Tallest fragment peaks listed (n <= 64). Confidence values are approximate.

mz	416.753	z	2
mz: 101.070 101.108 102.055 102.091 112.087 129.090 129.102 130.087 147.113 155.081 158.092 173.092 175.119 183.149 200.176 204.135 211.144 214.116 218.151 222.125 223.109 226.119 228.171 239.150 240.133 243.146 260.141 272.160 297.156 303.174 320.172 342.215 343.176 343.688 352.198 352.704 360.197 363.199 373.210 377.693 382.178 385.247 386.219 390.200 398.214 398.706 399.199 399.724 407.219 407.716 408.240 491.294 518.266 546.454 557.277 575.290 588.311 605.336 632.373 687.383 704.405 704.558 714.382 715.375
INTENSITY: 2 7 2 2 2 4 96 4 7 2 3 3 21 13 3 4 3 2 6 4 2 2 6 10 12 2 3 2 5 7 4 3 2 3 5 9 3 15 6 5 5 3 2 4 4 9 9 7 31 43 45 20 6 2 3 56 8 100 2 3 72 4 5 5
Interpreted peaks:
175.119  y(1)
363.199  y(3)
491.294  y(4)
605.336  y(5)
303.174  y(5)++
704.405  y(6)
352.704  y(6)++
228.171  b(2)
342.215  b(3)
158.092  y(1)-NH3
588.311  y(5)-NH3
687.383  y(6)-NH3
211.144  b(2)-NH3
101.108  a(1)
200.176  a(2)
408.240  p-NH3++
214.116  VN internal
243.146  NK internal
112.087  imm(R-NH3)
Possible sequences:
1. KVNKSTR, 0.99
Modifications: none
Elemental formula: C34H65N13O11
Calculated monoisotopic mass: 831.4926 Da
Intensity explained: 44%
Bonds covered: 5 of 6
Protein: Large ribosomal subunit protein uL4 (rplD, B2UMT9)
Residues whose order the peaks leave open: S5-T6

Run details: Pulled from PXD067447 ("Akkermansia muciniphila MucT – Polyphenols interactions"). Sample organism: Akkermansia muciniphila ATCC BAA-835. Recorded for this sample: strain: MucT (ATCC BAA-835); material: cells; medium: basal medium; treatment: vehicle control; time: 12 h. The sample was digested using trypsin. The spectra come from Orbitrap Exploris 480, and fragmentation was by HCD.